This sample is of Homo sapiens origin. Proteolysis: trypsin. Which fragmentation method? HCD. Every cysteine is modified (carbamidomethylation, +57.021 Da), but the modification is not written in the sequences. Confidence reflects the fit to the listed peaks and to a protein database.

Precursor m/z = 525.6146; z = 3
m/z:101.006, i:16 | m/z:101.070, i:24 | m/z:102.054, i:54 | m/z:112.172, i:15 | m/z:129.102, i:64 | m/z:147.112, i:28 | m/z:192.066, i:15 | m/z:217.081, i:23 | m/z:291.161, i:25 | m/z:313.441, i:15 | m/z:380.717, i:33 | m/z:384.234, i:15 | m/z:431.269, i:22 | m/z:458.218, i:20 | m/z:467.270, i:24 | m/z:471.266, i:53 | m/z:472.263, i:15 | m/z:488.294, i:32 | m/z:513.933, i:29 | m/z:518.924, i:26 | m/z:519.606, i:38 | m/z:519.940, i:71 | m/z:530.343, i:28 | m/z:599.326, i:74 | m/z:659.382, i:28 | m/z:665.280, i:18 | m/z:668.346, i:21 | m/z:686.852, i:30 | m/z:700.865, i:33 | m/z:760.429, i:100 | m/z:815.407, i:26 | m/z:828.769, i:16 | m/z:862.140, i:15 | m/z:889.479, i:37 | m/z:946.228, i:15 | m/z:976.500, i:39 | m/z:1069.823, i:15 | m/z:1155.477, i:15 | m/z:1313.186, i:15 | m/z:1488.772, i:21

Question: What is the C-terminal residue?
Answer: It is lysine (K).

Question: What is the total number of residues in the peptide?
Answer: It contains 14 residues.

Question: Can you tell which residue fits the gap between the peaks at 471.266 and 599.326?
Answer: The interval measures 128.060 and matches glutamine (Q), residue mass 128.059.

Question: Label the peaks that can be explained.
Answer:
- 147.112: y1+
- 431.269: y3+
- 530.343: y4+
- 659.382: y5+
- 760.429: y6+
- 380.717: y6++
- 889.479: y7+
- 976.500: y8+
- 384.234: b4+
- 471.266: b5+
- 599.326: b6+
- 815.407: b8+
- 129.102: y1-H2O+
- 700.865: y13-H2O++
- 291.161: b6-H2O++
- 668.346: b7-H2O+
- 519.606: p-H2O+++
- 519.940: p-NH3+++
- 217.081: int. SE
- 101.070: Q immonium
- 102.054: E immonium

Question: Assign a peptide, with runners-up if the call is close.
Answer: RLGGSQSETEVRQK - 99%

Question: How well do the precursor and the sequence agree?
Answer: theoretical_mz=525.6130; error=+3.0 ppm.

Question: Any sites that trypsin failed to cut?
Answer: 2, after R1 and R12.